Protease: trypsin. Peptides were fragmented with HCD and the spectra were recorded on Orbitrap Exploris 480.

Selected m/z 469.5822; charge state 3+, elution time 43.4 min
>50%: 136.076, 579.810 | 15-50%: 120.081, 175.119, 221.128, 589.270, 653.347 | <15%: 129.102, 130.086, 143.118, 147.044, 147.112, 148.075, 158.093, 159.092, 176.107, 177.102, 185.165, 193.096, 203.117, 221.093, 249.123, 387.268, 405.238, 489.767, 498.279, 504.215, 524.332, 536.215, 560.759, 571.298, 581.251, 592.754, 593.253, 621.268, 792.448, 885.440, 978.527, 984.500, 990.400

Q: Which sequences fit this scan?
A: TFYWREHLVR, probability 0.99

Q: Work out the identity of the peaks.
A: Imm-F (120.081) | Imm-Y (136.076) | y1-NH3 (158.093) | Imm-W (159.092) | y1 (175.119) | a2 (221.128) | b2 (249.123) | y3 (387.268) | y6++ (405.238) | y7-NH3++ (489.767) | y7++ (498.279) | y4 (524.332) | y8-NH3++ (571.298) | y8++ (579.810) | y9++ (653.347) | y6-NH3 (792.448) | y7-NH3 (978.527)